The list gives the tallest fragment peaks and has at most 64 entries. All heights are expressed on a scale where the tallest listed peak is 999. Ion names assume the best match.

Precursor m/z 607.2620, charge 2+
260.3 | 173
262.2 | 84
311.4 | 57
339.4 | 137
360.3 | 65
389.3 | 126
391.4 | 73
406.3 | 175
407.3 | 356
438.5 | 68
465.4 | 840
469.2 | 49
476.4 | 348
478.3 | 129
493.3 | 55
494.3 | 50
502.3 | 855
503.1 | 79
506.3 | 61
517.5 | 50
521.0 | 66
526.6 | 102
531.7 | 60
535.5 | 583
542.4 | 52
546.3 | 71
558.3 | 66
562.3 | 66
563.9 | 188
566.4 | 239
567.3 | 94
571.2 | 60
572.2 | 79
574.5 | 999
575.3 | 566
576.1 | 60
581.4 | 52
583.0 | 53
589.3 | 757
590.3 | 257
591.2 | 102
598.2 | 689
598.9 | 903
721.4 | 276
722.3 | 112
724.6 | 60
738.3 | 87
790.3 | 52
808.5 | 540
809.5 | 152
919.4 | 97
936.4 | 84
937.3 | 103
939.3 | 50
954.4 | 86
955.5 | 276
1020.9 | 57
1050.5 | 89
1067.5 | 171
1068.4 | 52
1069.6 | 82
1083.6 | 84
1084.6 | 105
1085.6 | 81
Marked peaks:
260.3 y2+ +LK
389.3 y3+ +E
476.4 y4+ +S
721.4 y6+ +NM
808.5 y7+ +S
955.5 y8+ +M[+15.9949]
478.3 y8++
1069.6 y9+ +N
535.5 y9++
563.9 y10++ +G
406.3 b4+
493.3 b5+ +S
738.3 b7+ +NM
954.4 b9+ +SE
1067.5 b10+ +L
936.4 b9-H2O+
937.3 b9-NH3+
1050.5 b10-NH3+
589.3 b6-H2O+ or y5-H2O+
598.2 prec-H2O++
722.3 y6+ isotope
809.5 y7+ isotope
1068.4 b10+ isotope
Candidate peptides: {"SGNM[+15.9949]SNMSELK": "99%"}
Formula: C46H80N14O20S2 | Calculated monoisotopic mass: 1212.5115 Da | Mass error: -1.7 ppm | Backbone bonds with an ion: 9 of 10 | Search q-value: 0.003 | Order taken from the database: N6-M7

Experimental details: Species in the dataset: Bathymodiolus thermophilus and Bathymodiolus azoricus. Experimental condition: material: gill tissue. Cleaved with trypsin. Fragment tolerance: 0.5 m/z.